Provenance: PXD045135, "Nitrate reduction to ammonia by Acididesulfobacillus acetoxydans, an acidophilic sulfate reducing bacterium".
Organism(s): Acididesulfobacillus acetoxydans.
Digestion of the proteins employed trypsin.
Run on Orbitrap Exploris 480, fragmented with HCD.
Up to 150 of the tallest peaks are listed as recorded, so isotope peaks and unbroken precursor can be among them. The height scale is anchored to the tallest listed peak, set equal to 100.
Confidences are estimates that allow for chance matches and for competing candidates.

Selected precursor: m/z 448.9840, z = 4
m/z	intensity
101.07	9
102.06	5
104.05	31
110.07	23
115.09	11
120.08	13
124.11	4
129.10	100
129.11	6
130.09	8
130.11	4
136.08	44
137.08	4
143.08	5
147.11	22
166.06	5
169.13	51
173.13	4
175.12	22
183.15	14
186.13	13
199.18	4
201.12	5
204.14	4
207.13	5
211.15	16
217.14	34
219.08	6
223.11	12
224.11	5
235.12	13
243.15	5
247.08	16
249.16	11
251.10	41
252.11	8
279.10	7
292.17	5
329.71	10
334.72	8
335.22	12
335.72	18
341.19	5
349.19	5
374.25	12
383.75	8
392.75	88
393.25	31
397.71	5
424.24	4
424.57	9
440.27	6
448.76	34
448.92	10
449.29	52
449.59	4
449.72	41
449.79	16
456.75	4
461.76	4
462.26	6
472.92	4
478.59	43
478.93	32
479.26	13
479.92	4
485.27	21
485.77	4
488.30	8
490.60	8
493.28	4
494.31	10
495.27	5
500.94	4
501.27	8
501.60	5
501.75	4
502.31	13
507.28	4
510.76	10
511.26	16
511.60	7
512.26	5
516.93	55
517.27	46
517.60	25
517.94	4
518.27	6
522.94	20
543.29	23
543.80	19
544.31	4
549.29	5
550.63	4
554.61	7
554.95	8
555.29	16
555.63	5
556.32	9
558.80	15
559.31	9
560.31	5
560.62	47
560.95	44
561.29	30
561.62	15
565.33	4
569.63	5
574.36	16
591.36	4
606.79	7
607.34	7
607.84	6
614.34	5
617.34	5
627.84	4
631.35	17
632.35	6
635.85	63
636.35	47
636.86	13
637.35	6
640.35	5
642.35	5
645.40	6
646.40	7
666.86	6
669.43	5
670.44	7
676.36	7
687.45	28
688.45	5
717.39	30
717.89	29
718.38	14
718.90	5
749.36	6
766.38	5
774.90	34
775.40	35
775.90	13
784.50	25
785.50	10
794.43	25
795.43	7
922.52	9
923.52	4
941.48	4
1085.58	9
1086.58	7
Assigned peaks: [(635.85, "y10²⁺"), (516.93, "y12³⁺"), (560.62, "y13³⁺"), (636.35, "y10²⁺ iso1"), (517.27, "y12³⁺ iso1"), (136.08, "Y immonium"), (560.95, "y13³⁺ iso1"), (478.59, "y11³⁺"), (775.40, "y12²⁺ iso1"), (774.90, "y12²⁺"), (217.14, "a2"), (478.93, "y11³⁺ iso1"), (104.05, "M immonium"), (717.39, "y11²⁺"), (561.29, "y13³⁺ iso2"), (717.89, "y11²⁺ iso1"), (794.43, "y6"), (517.60, "y12³⁺ iso2"), (543.29, "y8²⁺"), (175.12, "y1"), (543.80, "y8²⁺ iso1"), (631.35, "y5"), (561.62, "y13³⁺ iso3"), (718.38, "y11²⁺ iso2"), (502.31, "y4"), (479.26, "y11³⁺ iso2"), (775.90, "y12²⁺ iso2"), (636.86, "y10²⁺ iso2"), (374.25, "y3"), (101.07, "Q immonium"), (922.52, "y7"), (1085.58, "y8"), (1086.58, "y8 iso1"), (795.43, "y6 iso1"), (607.34, "y9²⁺"), (632.35, "y5 iso1"), (129.11, "R immonium"), (102.06, "E immonium"), (397.71, "y6²⁺"), (243.15, "y4-NH3²⁺"), (766.38, "y12-NH3²⁺"), (349.19, "int. YGK"), (517.94, "y12³⁺ iso3"), (923.52, "y7 iso1"), (137.08, "Y immonium iso1"), (424.24, "y10³⁺")]
Match: LMDYGKYKYEQAKR
P(correct): 99%
Modifications: none | Chemical formula: C81H125N21O23S | Intensity explained: 44% | Backbone bonds with an ion: 12 of 13 | Organism: Acididesulfobacillus acetoxydans | Precursor neutral mass: 1791.907 Da | Order not shown by the fragments: A12-K13